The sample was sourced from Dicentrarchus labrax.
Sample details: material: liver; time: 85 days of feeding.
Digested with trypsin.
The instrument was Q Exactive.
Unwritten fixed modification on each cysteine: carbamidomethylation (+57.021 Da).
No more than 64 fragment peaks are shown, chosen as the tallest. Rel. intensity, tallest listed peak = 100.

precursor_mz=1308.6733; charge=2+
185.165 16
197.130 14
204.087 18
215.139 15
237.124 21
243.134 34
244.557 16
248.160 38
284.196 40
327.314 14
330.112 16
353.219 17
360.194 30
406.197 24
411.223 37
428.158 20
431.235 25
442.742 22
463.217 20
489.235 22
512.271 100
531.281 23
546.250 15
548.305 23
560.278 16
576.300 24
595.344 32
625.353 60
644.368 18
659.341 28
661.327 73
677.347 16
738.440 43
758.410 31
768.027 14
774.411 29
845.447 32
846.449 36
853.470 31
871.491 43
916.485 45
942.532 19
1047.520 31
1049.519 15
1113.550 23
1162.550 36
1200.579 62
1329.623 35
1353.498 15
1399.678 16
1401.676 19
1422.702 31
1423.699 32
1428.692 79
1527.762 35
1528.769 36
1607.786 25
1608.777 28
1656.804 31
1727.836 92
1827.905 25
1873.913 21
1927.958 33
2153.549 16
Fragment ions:
- 248.160: y2
- 411.223: y3
- 512.271: y4
- 625.353: y5
- 738.440: y6
- 853.470: y7
- 1113.550: y9
- 1200.579: y10
- 1329.623: y11
- 1428.692: y12
- 1527.762: y13
- 1656.804: y14
- 1727.836: y15
- 1927.958: y17
- 284.196: b3
- 576.300: b5
- 871.491: b8-H2O
- 942.532: b9-H2O
- 548.305: a5
- 197.130: internal-LT-H2O
- 215.139: internal-LT
- 243.134: internal-LE
- 406.197: internal-LEY
- 1528.769: y13 iso1
Assignment: GILEYLTVAEVVESMEDLITYTK
Confidence: 99%
Not ruled out: n/a
Formula: C118H190N24O40S; Intensity explained: 50%; Bond coverage: 16 of 22; Observed mass: 2615.332 Da; Residues whose order the peaks leave open: G1-L3, E4-Y5, T7-V8, M15-E16, T22-K23